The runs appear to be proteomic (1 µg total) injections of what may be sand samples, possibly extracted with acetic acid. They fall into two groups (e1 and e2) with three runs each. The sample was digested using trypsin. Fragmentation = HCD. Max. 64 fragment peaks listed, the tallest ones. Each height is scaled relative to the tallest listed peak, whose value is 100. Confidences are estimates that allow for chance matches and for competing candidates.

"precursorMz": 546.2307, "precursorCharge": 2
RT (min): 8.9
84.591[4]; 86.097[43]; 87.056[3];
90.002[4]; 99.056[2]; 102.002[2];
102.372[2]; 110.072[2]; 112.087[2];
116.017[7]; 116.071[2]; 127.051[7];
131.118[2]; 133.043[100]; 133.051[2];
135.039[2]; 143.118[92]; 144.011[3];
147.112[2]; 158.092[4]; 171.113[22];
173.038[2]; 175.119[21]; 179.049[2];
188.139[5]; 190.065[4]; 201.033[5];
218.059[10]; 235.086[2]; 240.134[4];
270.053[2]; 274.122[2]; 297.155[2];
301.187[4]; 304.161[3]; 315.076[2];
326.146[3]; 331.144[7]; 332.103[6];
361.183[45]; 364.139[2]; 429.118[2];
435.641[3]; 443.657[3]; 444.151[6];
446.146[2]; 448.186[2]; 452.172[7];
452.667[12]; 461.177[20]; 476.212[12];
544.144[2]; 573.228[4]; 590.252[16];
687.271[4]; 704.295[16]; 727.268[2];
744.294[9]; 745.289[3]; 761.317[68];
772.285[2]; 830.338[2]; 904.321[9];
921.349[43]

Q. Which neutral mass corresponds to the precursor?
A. The neutral mass is 1090.447 Da, from (m/z − 1.00728) × 2.

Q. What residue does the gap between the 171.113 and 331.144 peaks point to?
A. Subtraction gives 160.031, which matches the residue mass of cysteine (C) with carbamidomethylation (160.031).

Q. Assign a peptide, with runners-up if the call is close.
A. GLC[Carbamidomethyl]GNNDGER [99%]

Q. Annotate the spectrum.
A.
| m/z | ion |
|---|---|
| 175.119 | y1 |
| 304.161 | y2 |
| 361.183 | y3 |
| 476.212 | y4 |
| 590.252 | y5 |
| 704.295 | y6 |
| 761.317 | y7 |
| 921.349 | y8 |
| 461.177 | y8^2 |
| 171.113 | b2 |
| 331.144 | b3 |
| 158.092 | y1-NH3 |
| 573.228 | y5-NH3 |
| 687.271 | y6-NH3 |
| 744.294 | y7-NH3 |
| 904.321 | y8-NH3 |
| 452.172 | y8-H2O^2 |
| 452.667 | y8-NH3^2 |
| 143.118 | a2 |
| 190.065 | internal C[Carbamidomethyl]G-CO |
| 218.059 | internal C[Carbamidomethyl]G |
| 274.122 | internal LC[Carbamidomethyl] |
| 332.103 | internal C[Carbamidomethyl]GN |
| 446.146 | internal C[Carbamidomethyl]GNN |
| 86.097 | imm L/I |
| 87.056 | imm N |
| 112.087 | imm R-NH3 |
| 133.043 | imm C(cam) |

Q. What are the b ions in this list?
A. b2 and b3.

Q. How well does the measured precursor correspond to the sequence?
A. Compared with the calculated m/z (546.2304), the error amounts to +0.6 ppm.